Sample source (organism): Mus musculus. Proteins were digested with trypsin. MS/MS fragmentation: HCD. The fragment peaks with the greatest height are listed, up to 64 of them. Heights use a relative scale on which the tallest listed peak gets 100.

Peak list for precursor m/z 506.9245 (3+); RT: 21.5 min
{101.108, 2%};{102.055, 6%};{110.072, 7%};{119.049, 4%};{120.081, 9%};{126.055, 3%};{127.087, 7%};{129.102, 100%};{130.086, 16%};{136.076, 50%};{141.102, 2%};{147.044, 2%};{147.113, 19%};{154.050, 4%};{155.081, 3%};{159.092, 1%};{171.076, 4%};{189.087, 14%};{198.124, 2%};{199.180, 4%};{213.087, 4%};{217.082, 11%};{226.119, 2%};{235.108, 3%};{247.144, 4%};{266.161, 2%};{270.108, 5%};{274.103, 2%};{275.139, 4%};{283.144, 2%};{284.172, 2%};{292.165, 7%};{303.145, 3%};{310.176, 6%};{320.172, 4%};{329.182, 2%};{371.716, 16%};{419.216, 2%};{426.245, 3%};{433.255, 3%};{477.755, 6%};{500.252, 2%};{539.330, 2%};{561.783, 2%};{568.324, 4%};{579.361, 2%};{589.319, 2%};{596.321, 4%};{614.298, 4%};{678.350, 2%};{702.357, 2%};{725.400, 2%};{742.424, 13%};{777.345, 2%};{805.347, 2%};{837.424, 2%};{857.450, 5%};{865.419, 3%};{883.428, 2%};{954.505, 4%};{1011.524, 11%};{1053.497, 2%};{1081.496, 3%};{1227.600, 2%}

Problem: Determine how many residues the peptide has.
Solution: The peptide has 12 residues.

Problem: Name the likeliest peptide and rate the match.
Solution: YKSEGPDYRLYK
Match confidence: 99%
Other possibilities: none

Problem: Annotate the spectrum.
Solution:
101.11: imm. K
102.06: imm. E
127.09: int. GP-CO
129.10: y1-H2O
130.09: y1-NH3
136.08: imm. Y
147.11: y1
155.08: int. GP
189.09: int. SE-CO
213.09: int. PD
217.08: int. SE
270.11: int. GPD
274.10: int. SEG
275.14: b2-NH3
292.17: b2
310.18: y2
320.17: int. YR
371.72: y5^2
433.26: int. YRL
477.76: y7^2
561.78: y9-H2O^2
579.36: y4
596.32: int. YRLY
614.30: y10^2
678.35: y11^2
725.40: y5-NH3
742.42: y5
777.35: b7
857.45: y6
954.51: y7
1011.52: y8
1227.60: y10

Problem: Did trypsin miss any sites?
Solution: 2, after K2 and R9.

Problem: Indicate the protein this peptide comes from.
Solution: Pleckstrin homology domain containing, family A member 5 (Plekha5, A0A0N4SWD7), residues 855 to 866.

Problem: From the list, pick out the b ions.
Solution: b2 and b7.

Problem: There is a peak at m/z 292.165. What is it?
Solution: At m/z 292.165: b2, corresponding to the first 2 residues (YK), charge 1+.